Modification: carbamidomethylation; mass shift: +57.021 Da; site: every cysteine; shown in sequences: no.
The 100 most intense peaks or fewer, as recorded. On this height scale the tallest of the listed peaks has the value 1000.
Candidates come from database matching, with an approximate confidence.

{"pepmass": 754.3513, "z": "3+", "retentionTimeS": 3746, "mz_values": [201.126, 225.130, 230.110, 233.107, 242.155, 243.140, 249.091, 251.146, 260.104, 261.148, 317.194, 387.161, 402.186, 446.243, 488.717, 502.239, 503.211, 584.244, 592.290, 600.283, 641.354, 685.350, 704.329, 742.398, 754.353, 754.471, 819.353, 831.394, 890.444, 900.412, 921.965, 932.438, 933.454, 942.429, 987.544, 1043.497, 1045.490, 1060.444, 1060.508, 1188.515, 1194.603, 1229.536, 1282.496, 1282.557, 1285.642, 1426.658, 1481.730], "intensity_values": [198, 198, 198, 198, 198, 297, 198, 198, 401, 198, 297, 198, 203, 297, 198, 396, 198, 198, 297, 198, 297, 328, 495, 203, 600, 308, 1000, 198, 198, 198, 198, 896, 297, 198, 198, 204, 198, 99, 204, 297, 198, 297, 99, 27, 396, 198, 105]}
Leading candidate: MQQNITDLEQQLDEEEAAR
Chance of being right: 0.90
Calculated monoisotopic mass: 2260.0278 Da
Error: +1.9 ppm
Share of listed intensity explained: 33%
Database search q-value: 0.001
Measured neutral mass: 2260.032 Da
Order not shown by the fragments: M1-Q2, Q3-Q10, A17-R19
Assignments:
260.10,b2
317.19,y3
446.24,y4
704.33,y6
754.35,precursor+++
819.35,y7
932.44,y8
1060.51,y9

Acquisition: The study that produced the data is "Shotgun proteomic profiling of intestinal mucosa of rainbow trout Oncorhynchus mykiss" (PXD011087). This sample is of Oncorhynchus mykiss origin. The proteins had been digested by trypsin. Instrument used: TripleTOF 5600.